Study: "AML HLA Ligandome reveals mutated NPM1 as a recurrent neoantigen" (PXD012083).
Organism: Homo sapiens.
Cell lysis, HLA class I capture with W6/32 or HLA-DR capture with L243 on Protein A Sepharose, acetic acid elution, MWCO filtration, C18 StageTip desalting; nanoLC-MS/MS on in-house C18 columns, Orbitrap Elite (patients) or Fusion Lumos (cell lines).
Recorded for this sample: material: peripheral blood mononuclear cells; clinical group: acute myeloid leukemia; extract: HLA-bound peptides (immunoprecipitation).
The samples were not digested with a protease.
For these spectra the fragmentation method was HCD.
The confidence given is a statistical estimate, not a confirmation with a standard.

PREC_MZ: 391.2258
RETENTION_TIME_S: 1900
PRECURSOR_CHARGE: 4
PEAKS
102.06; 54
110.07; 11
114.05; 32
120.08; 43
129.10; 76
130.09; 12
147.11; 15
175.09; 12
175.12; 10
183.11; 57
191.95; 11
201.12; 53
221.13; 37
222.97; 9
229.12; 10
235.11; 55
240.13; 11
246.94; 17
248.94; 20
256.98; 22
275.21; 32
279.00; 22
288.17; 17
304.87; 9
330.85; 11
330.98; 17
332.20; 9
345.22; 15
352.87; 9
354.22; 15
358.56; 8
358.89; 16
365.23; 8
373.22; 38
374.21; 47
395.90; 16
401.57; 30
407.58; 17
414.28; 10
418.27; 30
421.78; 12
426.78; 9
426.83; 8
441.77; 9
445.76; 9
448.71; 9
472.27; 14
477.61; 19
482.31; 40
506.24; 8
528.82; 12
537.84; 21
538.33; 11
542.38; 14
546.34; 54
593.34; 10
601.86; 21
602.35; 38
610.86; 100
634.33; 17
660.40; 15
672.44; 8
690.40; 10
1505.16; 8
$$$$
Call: [Acetyl]-AEVEQKKKRTFR
Confidence in the match: 0.99
Next best: nothing close
Theoretical neutral mass: 1560.8736 Da
Fragment matches: 102.06: E immonium; 114.05: b1; 120.08: F immonium; 175.12: y1; 354.22: y5(2+); 407.58: y9(3+); 418.27: y6(2+); 482.31: y7(2+); 546.34: y8(2+); 601.86: y9-H2O(2+); 602.35: y9-NH3(2+); 610.86: y9(2+); 660.40: y10(2+); 690.40: y5-NH3